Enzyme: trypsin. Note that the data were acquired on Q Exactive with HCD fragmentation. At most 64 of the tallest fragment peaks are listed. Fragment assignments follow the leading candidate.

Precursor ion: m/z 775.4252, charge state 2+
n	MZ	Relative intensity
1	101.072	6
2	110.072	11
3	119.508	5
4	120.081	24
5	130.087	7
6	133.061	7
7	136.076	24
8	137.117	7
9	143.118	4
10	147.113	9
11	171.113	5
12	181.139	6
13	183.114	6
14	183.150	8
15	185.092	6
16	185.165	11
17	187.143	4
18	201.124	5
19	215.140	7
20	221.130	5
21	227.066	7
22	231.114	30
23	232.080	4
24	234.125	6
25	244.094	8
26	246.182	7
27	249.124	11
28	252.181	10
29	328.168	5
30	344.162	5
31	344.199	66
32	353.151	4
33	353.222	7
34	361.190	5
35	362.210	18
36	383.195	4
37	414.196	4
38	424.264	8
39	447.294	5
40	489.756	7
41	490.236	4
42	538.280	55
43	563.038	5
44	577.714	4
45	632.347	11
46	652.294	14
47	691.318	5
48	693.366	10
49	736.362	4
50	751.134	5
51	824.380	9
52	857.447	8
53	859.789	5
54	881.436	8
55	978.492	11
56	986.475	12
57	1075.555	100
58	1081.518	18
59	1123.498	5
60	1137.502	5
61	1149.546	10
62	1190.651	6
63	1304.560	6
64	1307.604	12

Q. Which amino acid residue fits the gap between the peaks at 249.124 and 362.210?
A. The residue matching the gap of 113.086 is leucine or isoleucine (L/I), residue mass 113.084.

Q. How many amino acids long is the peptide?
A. Length: 15 residues.

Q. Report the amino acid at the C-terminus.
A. K = lysine.

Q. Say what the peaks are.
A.
252.18,y2
424.26,y4
693.37,y7
881.44,y9
978.49,y10
489.76,y10++
1075.56,y11
538.28,y11++
249.12,b2
362.21,b3
137.12,y1-H2O
231.11,b2-H2O
344.20,b3-H2O
221.13,a2
185.09,int(SP)
187.14,int(TL-CO)
215.14,int(TL)
383.20,int(PPTS)
120.08,immonium F

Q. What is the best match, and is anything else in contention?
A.
- FTLLPPTSPGDTAPK[Label:13C(6)15N(2)] (firm)

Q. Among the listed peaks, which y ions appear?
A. y2, y4, y7, y9, y10 and y11.

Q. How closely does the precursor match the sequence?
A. The calculated m/z comes out at 775.4212, for an error of +5.1 ppm.

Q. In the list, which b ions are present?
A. b2 and b3.

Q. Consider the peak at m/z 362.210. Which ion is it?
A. Ion b3 is the peak at m/z 362.210: the first 3 residues (FTL), charge 1+.